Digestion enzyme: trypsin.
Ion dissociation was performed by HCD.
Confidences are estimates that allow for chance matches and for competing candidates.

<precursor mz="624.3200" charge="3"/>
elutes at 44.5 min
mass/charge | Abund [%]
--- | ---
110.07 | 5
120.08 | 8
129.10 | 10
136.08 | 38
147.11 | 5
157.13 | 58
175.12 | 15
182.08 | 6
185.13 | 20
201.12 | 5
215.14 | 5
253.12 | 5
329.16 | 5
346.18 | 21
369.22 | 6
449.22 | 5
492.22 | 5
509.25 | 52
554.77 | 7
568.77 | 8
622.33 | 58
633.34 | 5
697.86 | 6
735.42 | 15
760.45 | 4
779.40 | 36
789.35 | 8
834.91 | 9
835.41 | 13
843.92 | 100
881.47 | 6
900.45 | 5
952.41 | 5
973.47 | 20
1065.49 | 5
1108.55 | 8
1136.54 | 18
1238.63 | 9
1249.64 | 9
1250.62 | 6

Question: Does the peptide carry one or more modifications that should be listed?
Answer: No, none.

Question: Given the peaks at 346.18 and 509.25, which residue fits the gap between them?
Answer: Measured gap 163.07 versus residue mass 163.06: a match to tyrosine (Y).

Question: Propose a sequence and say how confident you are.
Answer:
1) AIEYRPENYLLYGNR (0.99)

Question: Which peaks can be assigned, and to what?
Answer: 136.08 (imm. Y), 157.13 (a2), 175.12 (y1), 185.13 (b2), 329.16 (y3-NH3), 346.18 (y3), 449.22 (EYR internal), 492.22 (y4-NH3), 509.25 (y4), 568.77 (b9²⁺), 622.33 (y5), 633.34 (b5), 697.86 (y11²⁺), 735.42 (y6), 779.40 (y12²⁺), 834.91 (y13-H2O²⁺), 835.41 (y13-NH3²⁺), 843.92 (y13²⁺), 900.45 (y14²⁺), 973.47 (b8), 1108.55 (a9), 1136.54 (b9), 1238.63 (y10), 1249.64 (b10)